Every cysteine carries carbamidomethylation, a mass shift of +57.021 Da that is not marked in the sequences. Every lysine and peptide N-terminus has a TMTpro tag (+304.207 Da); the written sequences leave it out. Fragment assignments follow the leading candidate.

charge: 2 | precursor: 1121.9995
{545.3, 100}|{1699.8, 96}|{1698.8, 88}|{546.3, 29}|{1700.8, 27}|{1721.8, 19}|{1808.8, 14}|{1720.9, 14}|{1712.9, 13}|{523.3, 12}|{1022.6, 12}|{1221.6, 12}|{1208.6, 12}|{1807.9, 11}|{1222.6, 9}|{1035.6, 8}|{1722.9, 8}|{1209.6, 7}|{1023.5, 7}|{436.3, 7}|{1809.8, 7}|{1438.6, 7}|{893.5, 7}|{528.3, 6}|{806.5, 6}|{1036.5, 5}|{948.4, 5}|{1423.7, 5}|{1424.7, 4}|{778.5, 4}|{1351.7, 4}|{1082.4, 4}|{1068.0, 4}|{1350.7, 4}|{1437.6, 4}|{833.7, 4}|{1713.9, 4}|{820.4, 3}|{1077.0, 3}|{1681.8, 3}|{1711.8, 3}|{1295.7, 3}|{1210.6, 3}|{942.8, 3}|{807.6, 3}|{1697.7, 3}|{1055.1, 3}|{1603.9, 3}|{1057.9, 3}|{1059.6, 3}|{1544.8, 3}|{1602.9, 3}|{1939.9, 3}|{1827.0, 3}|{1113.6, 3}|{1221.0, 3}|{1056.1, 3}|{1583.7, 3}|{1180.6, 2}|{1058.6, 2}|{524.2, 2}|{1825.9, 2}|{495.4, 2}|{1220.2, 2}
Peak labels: 436.3 -> b1; 495.4 -> a2; 523.3 -> b2; 524.2 -> b2 M+1; 528.3 -> y4-NH3; 545.3 -> y4; 546.3 -> y4 M+1; 778.5 -> a4; 806.5 -> b4; 807.6 -> b4 M+1; 820.4 -> y6; 893.5 -> b5; 948.4 -> y7; 1022.6 -> b6; 1023.5 -> b6 M+1; 1035.6 -> y8; 1036.5 -> y8 M+1; 1208.6 -> b7; 1209.6 -> b7 M+1; 1221.6 -> y9; 1222.6 -> y9 M+1; 1295.7 -> b8; 1350.7 -> y10; 1351.7 -> y10 M+1; 1423.7 -> b9; 1424.7 -> b9 M+1; 1437.6 -> y11; 1583.7 -> b10; 1681.8 -> b11-NH3; 1698.8 -> b11; 1699.8 -> b11 M+1; 1720.9 -> y13; 1807.9 -> y14; 1808.8 -> y14 M+1
First choice: MSPWSEWSQCDPCLR
Match probability: 0.99
Elemental formula: C90[13C]7H144N24[15N]2O29S3 | Bond coverage: 10 of 14 | Organism: Macaca mulatta | Order not fixed by the main ion series: P3-W4, P12-R15

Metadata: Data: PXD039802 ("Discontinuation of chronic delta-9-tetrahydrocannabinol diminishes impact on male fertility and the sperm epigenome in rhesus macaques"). The sample derives from Macaca mulatta. Adult male rhesus macaques consumed daily THC edibles with stepwise dose increases, then stopped THC; each animal served as its own control. Seminal fluid was sampled before THC, at moderate and heavy THC doses, and after discontinuation, and compared by TMT quantitative proteomics. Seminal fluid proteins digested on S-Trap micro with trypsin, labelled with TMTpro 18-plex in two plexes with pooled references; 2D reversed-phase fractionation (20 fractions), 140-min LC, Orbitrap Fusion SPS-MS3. Sample details: run type: fraction series; material: seminal fluid; mixed conditions: pre-THC, moderate THC, heavy THC and post-discontinuation samples plus pooled reference. Digestion protease: trypsin. Data were collected on Orbitrap Fusion. Fragment masses are of low resolution, good to about 0.5 m/z.